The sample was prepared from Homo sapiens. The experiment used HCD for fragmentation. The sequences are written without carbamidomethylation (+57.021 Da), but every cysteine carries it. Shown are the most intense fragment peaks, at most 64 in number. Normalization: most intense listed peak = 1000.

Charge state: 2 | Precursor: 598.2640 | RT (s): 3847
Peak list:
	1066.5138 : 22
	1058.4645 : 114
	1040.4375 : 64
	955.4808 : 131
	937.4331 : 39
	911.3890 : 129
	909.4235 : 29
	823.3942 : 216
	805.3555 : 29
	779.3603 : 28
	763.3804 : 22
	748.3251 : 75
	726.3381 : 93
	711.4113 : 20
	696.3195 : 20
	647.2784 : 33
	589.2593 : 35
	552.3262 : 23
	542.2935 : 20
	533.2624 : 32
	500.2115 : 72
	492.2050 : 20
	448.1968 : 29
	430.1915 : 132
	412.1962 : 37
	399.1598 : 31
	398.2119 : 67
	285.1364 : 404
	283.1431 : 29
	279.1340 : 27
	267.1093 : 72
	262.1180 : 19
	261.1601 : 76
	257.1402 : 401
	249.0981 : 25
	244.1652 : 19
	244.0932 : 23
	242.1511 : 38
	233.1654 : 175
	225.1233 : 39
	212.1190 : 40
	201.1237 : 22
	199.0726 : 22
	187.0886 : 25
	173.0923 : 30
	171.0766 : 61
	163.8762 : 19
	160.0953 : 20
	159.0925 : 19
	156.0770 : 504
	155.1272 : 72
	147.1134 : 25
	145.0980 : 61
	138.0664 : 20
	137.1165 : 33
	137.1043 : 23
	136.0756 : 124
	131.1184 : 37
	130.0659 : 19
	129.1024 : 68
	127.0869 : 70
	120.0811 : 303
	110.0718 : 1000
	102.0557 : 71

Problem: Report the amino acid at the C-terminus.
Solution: The residue is histidine (H).

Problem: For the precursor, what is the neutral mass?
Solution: The m/z less the proton mass (1.00728), all multiplied by 2, is 1194.513 Da.

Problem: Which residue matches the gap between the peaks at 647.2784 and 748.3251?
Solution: A difference of 101.0467 is observed; it matches threonine (T), residue mass 101.0477.

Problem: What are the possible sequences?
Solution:
1) HFYTFTNEH	99%

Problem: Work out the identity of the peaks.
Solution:
102.0557  imm E
110.0718  imm H
120.0811  imm F
136.0756  imm Y
138.0664  y(1)-H2O
156.0770  y(1)
244.0932  int. NE
257.1402  a(2)
267.1093  y(2)-H2O
285.1364  b(2)
399.1598  y(3)
430.1915  b(3)-H2O
448.1968  b(3)
492.2050  int. FTNE
500.2115  y(4)
589.2593  p-H2O^2+
647.2784  y(5)
696.3195  b(5)
748.3251  y(6)
779.3603  b(6)-H2O
911.3890  b(7)
1040.4375  b(8)
1058.4645  y(8)

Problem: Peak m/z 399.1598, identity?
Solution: What appears at m/z 399.1598 is y(3), namely the last 3 residues (NEH), charge 1+.

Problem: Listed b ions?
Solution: b2, b3, b5, b7 and b8.

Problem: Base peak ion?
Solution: The ion imm H accounts for m/z 110.0718: the immonium ion of histidine.

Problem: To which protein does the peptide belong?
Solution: Exosome complex exonuclease RRP44 (DIS3, Q9Y2L1), residues 119 to 127.